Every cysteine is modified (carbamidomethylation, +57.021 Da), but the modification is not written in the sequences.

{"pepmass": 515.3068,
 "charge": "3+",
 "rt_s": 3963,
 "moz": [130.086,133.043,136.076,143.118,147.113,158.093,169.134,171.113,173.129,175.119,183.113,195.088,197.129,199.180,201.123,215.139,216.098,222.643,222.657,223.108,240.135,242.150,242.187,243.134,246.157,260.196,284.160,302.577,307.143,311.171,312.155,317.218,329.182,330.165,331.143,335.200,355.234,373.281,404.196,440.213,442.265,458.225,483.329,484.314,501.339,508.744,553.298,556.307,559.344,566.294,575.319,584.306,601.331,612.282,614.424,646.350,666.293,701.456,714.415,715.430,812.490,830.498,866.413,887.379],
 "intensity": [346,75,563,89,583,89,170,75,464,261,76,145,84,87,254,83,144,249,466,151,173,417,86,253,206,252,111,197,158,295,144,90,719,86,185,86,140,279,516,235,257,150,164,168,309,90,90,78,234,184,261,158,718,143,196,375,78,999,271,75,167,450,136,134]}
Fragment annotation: 147.113 y1 +K; 260.196 y2 +I; 373.281 y3 +I; 501.339 y4 +Q; 614.424 y5 +I; 701.456 y6 +S; 830.498 y7 +E; 242.187 b2 +LK; 601.331 b6; 714.415 b7 +L; 130.086 y1-NH3; 483.329 y4-H2O; 484.314 y4-NH3; 812.490 y7-H2O; 584.306 b6-NH3; 311.171 internal TNL-H2O; 312.155 internal LES-H2O; 329.182 internal TNL; 330.165 internal LES; 355.234 internal IQI; 442.265 internal SIQI; 458.225 internal TNLE
Rank 1: LKGSTNLESIQIIK, probability 99%
Mods: none
Formula: C68H122N18O22
Calculated monoisotopic mass: 1542.8981 Da
Precursor mass error: +0.3 ppm
Cleavages seen: 9 of 13
Neutral mass: 1542.899 Da
Stretches of unproven order: L1-K2, G3-N6

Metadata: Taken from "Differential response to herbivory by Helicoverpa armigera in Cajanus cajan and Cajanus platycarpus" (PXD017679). Source species: Cajanus cajan. Experimental condition: material: leaf. The digesting enzyme was trypsin. Spectra from Q Exactive HF.